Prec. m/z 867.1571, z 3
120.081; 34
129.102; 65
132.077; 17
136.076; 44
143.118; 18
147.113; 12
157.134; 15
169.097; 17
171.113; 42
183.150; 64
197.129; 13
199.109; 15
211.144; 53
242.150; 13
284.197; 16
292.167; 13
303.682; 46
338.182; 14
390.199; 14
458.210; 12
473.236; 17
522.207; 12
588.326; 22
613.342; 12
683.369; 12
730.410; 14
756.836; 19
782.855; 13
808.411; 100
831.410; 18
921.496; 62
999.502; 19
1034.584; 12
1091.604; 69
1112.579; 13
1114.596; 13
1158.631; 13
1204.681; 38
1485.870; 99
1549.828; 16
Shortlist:
1. GILPLVGM[Oxidation]AM[Oxidation]VPALLGLIGYHLYR	good
Modified residues: oxidation on M8 and oxidation on M10; Intensity explained: 63%; Bond coverage: 10 of 23; Protein: Peptidyl-prolyl cis-trans isomerase FKBP11 (FKBP11, Q9NYL4); Species: Homo sapiens; Measured neutral mass: 2598.449 Da
Identified fragments:
136.076 imm. Y
143.118 a2
169.097 internal PA
171.113 b2
183.150 internal LP-CO
197.129 internal VP
211.144 internal LP
284.197 b3
338.182 y2
588.326 y4
808.411 y6
921.496 y7
1034.584 y8
1091.604 y9
1114.596 b11
1158.631 y21^2+
1204.681 y10
1485.870 y13

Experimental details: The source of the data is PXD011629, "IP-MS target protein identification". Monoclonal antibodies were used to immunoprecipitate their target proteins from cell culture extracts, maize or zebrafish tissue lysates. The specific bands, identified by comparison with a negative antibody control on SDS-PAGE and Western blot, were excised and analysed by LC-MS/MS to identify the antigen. Experimental condition: material: SDS-PAGE gel band of immunoprecipitate; treatment: immunoprecipitation with monoclonal antibody; extract: antibody pull-down, in-gel digest. enzyme=trypsin. The fragments were produced by HCD.